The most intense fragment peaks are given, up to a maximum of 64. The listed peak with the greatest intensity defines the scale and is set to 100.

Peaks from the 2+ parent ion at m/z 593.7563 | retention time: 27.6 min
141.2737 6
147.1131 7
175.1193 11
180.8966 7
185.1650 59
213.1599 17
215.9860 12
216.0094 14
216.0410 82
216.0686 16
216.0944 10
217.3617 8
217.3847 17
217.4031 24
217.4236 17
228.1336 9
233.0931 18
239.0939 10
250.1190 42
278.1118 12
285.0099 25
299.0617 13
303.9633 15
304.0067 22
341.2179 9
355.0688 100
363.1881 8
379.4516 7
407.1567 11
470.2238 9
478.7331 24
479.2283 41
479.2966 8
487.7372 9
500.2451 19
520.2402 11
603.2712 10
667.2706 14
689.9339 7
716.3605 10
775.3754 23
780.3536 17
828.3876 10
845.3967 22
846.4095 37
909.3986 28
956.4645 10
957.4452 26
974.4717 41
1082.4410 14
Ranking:
- NYELM(+15.99)ESER, fairly high, 90%
Modifications: oxidation on M5
Monoisotopic mass: 1185.4972 Da
Error: +0.7 ppm
From protein: Erlin-2 (erlin2, A3QK16)
Organism: Danio rerio
Residues the ladder does not order: N1-Y2, E6-E8
Marked peaks:
141.2737 6 unknown
147.1131 7 unknown
175.1193 11 y1
180.8966 7 unknown
185.1650 59 unknown
213.1599 17 unknown
215.9860 12 unknown
216.0094 14 unknown
216.0410 82 unknown
216.0686 16 unknown
216.0944 10 unknown
217.3617 8 unknown
217.3847 17 unknown
217.4031 24 unknown
217.4236 17 unknown
228.1336 9 unknown
233.0931 18 unknown
239.0939 10 unknown
250.1190 42 a2
278.1118 12 b2
285.0099 25 unknown
299.0617 13 unknown
303.9633 15 unknown
304.0067 22 unknown
341.2179 9 unknown
355.0688 100 unknown
363.1881 8 unknown
379.4516 7 unknown
407.1567 11 b3
470.2238 9 unknown
478.7331 24 unknown
479.2283 41 unknown
479.2966 8 unknown
487.7372 9 unknown
500.2451 19 unknown
520.2402 11 b4
603.2712 10 y5-CH4SO
667.2706 14 b5
689.9339 7 unknown
716.3605 10 y6-CH4SO
775.3754 23 unknown
780.3536 17 y6
828.3876 10 unknown
845.3967 22 y7-CH4SO
846.4095 37 unknown
909.3986 28 y7
956.4645 10 unknown
957.4452 26 unknown
974.4717 41 unknown
1082.4410 14 unknown

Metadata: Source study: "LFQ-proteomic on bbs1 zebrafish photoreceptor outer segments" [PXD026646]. Biological source: Danio rerio. Sample details: material: photoreceptor outer segments (retina); genotype: wild type sibling; time: adult, 5 months; extract: sucrose gradient enriched outer segments. The proteins were cleaved with trypsin. Note that the data were acquired on Q Exactive HF with HCD fragmentation.